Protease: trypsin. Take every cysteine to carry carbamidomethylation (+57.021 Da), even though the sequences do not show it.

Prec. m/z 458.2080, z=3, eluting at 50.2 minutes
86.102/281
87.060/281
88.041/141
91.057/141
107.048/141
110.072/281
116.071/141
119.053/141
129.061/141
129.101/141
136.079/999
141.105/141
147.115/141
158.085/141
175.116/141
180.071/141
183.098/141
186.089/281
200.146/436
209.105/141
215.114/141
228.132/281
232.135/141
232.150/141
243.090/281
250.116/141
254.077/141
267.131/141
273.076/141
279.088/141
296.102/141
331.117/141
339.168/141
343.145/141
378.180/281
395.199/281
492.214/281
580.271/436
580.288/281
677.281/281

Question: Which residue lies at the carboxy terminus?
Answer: R, that is, arginine.

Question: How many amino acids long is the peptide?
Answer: Its length is 11 residues.

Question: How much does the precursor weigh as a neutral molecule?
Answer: Mass (neutral) 1371.602 Da, computed as (m/z − 1.00728) × 3.

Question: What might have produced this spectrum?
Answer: NIQCYNANYGR [99%]

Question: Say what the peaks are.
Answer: y1 = 175.116, y2 = 232.135, y3 = 395.199, y5 = 580.288, b2 = 228.132, y1-NH3 = 158.085, y2-NH3 = 215.114, y3-NH3 = 378.180, y4-NH3 = 492.214, y6-NH3 = 677.281, b3-NH3 = 339.168, int. NA = 186.089, imm. Y = 136.079

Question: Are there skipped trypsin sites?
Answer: There are none.

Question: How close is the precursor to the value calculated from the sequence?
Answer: The expected m/z is 458.2069, making the error +2.3 ppm.